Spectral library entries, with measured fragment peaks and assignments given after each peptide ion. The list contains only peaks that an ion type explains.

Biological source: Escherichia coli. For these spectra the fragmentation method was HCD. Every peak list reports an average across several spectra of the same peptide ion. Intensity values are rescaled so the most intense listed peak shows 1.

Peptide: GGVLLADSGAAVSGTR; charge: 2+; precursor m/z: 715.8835
143.118, 0.042 (int(AV-28)) / 157.134, 0.038 (int(LA-28)) / 171.113, 0.054 (int(AV)) / 175.119, 0.182 (y1) / 185.129, 0.043 (int(LA)) / 185.165, 0.131 (int(VL-28))
186.124, 0.111 (a3) / 199.180, 0.119 (int(LL-28)) / 200.103, 0.066 (int(GAA)) / 213.160, 0.105 (int(VL)) / 214.119, 0.724 (b3) / 227.175, 0.107 (int(LL))
240.135, 0.037 (int(AVS-18)) / 242.150, 0.053 (int(AAV)) / 258.146, 0.032 (int(AVS)) / 299.173, 0.040 (int(GAAV)) / 299.207, 0.252 (a4) / 327.203, 0.474 (b4)
333.188, 0.051 (y3) / 412.294, 0.159 (a5) / 420.220, 0.162 (y4) / 440.288, 0.109 (b5) / 483.329, 0.068 (a6) / 511.324, 0.050 (b6)
519.289, 0.083 (y5) / 590.326, 0.119 (y6) / 661.364, 0.079 (y7) / 718.383, 0.258 (y8) / 805.416, 0.416 (y9) / 920.443, 0.602 (y10)
973.467, 0.053 (y11-18) / 991.480, 1.000 (y11) / 1104.564, 0.443 (y12)
Estimated probability: 99%

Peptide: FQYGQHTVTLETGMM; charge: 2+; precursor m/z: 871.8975
120.081, 1.000 (immonium F) / 136.076, 0.261 (immonium Y) / 150.059, 0.438 (y1) / 276.134, 0.506 (b2) / 281.099, 0.428 (y2) / 644.305, 0.617 (b11-17^2)
862.388, 0.274 (b7) / 863.393, 0.539 (parent-17^2) / 961.450, 0.334 (b8) / 1044.485, 0.263 (b9-18) / 1062.502, 0.320 (b9) / 1157.572, 0.262 (b10-18)
1175.578, 0.241 (b10) / 1304.620, 0.333 (b11) / 1462.693, 0.251 (b13)
Estimated probability: 99%

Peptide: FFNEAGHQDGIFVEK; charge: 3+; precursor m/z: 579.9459
102.055, 0.043 (immonium E) / 110.071, 0.078 (immonium H) / 120.081, 1.000 (immonium F) / 129.102, 0.112 (y1-18) / 130.086, 0.069 (y1-17) / 147.113, 0.108 (y1)
258.108, 0.197 (int(EAG)) / 258.144, 0.066 (y2-18) / 267.150, 0.234 (a2) / 276.157, 0.041 (y2) / 295.144, 0.044 (b2) / 433.214, 0.038 (int(DGIF))
522.293, 0.040 (y4) / 565.286, 0.044 (y10^2) / 600.803, 0.044 (y11^2) / 722.345, 0.072 (y13^2) / 935.480, 0.033 (y8)
Estimated probability: 99%